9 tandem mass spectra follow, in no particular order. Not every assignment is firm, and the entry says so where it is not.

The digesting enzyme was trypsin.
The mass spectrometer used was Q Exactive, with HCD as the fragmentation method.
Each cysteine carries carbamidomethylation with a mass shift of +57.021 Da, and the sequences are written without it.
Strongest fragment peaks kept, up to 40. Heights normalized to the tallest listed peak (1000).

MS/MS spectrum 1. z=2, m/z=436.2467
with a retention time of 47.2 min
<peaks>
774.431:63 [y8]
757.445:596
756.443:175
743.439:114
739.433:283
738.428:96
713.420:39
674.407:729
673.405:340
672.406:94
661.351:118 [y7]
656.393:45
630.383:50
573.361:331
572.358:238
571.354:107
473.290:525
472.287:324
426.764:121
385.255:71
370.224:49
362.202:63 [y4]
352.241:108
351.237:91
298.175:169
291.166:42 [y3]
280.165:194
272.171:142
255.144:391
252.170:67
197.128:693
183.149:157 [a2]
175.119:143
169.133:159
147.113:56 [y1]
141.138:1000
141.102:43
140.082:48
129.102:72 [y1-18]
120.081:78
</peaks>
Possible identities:
1) PLGLEAGSK (probable, 85%)

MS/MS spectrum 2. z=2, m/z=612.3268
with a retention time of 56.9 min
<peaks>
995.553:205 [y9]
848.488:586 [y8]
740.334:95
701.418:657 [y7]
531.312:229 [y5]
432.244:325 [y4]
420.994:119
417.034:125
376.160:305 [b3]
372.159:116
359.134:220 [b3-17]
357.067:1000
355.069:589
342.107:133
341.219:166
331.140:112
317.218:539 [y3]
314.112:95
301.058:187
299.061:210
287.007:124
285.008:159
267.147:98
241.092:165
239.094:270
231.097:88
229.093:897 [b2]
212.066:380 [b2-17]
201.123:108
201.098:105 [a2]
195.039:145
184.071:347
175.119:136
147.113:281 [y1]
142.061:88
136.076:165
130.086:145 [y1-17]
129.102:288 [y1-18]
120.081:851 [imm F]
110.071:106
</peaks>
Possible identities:
1) NNFFGLVDGLK (secure, 99%)

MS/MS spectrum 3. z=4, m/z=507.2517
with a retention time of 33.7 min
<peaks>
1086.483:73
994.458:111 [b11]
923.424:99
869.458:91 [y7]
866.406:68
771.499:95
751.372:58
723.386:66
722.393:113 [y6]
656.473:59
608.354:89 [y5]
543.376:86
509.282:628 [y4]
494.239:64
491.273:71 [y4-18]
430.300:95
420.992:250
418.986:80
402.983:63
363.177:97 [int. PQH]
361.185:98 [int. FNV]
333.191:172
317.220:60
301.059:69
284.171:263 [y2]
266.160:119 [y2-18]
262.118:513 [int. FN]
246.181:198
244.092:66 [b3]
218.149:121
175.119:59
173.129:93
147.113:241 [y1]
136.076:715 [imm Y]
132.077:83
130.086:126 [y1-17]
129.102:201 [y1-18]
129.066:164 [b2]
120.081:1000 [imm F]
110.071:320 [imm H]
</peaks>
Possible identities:
1) AGDALHGSLN[Deamidated]GYFNVPQHK (probable, 90%)

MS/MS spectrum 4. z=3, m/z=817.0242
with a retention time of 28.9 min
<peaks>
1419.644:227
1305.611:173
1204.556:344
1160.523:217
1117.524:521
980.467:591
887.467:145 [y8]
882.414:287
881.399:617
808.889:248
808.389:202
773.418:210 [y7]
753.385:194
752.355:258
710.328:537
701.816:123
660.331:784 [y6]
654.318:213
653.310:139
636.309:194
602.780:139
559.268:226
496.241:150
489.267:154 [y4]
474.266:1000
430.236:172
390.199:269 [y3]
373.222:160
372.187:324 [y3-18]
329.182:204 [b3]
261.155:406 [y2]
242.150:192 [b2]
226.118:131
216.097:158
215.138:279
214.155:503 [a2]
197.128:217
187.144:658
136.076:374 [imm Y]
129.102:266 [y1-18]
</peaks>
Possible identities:
1) QISTTN[Deamidated]SSGDYEM[Oxidation]MNIGNVENK (uncertain, 55%)
2) QISTTNSSGDYEMM[Oxidation]NIGNVENK selected as M+1 (outside chance, 15%)
3) QISTTNSSGDYEM[Oxidation]MNIGNVENK selected as M+1 (outside chance, 15%)

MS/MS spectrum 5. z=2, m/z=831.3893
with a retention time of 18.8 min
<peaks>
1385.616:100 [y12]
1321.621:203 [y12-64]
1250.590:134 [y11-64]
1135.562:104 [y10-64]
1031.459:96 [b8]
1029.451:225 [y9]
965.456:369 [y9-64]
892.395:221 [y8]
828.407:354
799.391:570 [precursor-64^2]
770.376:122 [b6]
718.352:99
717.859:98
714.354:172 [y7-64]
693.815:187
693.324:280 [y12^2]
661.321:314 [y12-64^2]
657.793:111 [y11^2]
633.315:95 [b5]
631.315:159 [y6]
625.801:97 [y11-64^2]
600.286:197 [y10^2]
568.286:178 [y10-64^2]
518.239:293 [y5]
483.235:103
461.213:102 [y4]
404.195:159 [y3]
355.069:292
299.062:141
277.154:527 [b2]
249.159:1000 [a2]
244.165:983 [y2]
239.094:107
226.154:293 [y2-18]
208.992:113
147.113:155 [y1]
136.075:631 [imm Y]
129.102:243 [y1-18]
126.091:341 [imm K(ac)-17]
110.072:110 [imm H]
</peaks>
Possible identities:
1) YIADK[Acetyl]HNM[Oxidation]LGGCPK (probable, 90%)

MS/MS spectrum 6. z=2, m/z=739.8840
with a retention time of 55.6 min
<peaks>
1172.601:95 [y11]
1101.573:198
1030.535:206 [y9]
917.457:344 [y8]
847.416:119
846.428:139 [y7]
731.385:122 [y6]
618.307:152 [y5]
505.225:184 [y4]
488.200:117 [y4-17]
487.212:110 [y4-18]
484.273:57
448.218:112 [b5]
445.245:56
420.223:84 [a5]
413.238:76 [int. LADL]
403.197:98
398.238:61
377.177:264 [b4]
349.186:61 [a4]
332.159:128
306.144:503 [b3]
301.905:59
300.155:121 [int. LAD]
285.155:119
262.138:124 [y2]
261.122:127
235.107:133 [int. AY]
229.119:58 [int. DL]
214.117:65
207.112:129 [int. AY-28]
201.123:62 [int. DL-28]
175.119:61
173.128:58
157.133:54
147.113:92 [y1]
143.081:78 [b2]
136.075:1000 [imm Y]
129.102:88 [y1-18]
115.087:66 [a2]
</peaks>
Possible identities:
1) AAYAALADLLQDDK selected as M+1 (secure, 99%)

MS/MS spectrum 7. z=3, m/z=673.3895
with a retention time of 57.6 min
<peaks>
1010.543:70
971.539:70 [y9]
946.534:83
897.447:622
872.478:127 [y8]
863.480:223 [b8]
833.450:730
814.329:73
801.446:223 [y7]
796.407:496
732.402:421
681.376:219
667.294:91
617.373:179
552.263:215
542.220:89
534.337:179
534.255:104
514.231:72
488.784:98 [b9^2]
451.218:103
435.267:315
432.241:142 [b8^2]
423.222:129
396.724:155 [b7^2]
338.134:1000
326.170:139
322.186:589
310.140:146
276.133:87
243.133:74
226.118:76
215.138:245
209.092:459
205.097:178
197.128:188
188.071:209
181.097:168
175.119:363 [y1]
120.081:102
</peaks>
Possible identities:
1) HM[Oxidation]ILPIAALAVAPTTEVVR (uncertain, 40%)

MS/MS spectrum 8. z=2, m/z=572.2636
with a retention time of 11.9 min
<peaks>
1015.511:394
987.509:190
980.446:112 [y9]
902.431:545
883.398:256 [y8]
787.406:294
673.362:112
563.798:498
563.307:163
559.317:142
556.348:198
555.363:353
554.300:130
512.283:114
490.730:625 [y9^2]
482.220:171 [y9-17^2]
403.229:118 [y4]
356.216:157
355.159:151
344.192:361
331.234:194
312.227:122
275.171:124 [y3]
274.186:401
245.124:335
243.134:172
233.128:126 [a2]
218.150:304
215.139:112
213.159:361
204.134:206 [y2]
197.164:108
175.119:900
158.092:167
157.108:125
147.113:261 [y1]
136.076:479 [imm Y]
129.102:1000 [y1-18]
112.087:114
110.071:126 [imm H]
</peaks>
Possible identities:
1) YPNDNHQAGK (secure, 99%)

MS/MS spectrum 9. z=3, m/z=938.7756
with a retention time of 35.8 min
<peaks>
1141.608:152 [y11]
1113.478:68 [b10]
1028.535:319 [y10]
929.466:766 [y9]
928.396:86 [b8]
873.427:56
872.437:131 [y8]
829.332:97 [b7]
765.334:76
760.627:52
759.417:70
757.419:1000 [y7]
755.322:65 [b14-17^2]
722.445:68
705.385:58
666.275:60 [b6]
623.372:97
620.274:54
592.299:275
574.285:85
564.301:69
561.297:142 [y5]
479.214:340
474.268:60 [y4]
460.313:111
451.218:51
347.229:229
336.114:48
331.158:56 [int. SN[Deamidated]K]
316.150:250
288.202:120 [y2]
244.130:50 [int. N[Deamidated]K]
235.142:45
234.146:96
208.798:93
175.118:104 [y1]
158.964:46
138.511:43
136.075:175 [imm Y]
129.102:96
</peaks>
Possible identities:
1) YSN[Deamidated]KGDYVGQGNNQM[Oxidation]LVGDPVSGEIR (probable, 85%)